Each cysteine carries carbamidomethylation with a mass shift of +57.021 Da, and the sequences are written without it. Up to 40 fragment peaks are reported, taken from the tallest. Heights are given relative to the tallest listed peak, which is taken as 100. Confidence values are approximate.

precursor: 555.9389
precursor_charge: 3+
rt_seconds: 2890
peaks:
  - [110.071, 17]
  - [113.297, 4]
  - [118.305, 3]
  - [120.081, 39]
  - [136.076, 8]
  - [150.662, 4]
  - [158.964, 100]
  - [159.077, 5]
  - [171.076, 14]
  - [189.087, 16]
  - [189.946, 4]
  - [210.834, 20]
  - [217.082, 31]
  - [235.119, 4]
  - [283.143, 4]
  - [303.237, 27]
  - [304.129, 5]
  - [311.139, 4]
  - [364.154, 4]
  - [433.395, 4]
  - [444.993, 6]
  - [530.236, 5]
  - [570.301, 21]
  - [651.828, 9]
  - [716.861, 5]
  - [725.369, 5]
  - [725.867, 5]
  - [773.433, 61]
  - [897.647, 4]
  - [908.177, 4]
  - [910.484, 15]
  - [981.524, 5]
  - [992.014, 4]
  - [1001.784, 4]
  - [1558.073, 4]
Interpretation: TDFYSAAHPTWLTR
Confidence in the match: 0.90
Elemental formula: C77H108N20O22 | Error: +0.1 ppm | Explained intensity: 54% | Protein: Sll1338 protein (sll1338, P74534) | Measured neutral mass: 1664.795 Da | Order not shown by the fragments: T1-D2, S5-A6, P9-R14
Matched peaks: H immonium = 110.071, F immonium = 120.081, Y immonium = 136.076, SA internal = 159.077, a_2 = 189.087, b_2 = 217.082, HP internal = 235.119, FY-28 internal = 283.143, FY internal = 311.139, b_3 = 364.154, y_10(2+) = 570.301, y_11(2+) = 651.828, y_12-17(2+) = 716.861, y_12(2+) = 725.369, y_12(2+) iso1 = 725.867, y_6 = 773.433, y_7 = 910.484, y_8 = 981.524

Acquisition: The sample under study is from Synechocystis sp. PCC 6803. The study examines how chlorophyll synthase (ChlG) associates with Ycf39 and the high-light-inducible proteins HliC and HliD during photosystem II biogenesis in Synechocystis. FLAG-tagged ChlG complexes were pulled down from thylakoid membranes and quantified by mass spectrometry against 15N-labelled artificial protein standards. The deposited runs are two replicate pulldowns from the HliC knock-out strain after a shift to high light. Sample details: strain: FLAG-ChlG/ΔchlG/ΔhliC; genotype: FLAG-tagged ChlG, chlG deletion, hliC knockout; material: thylakoid membranes; treatment: high light (300 µmol photons m-2 s-1); time: 2 h high light; medium: BG11; extract: anti-FLAG pulldown of FLAG-ChlG complexes. Proteins were digested with trypsin. Note that the instrument was Q Exactive HF.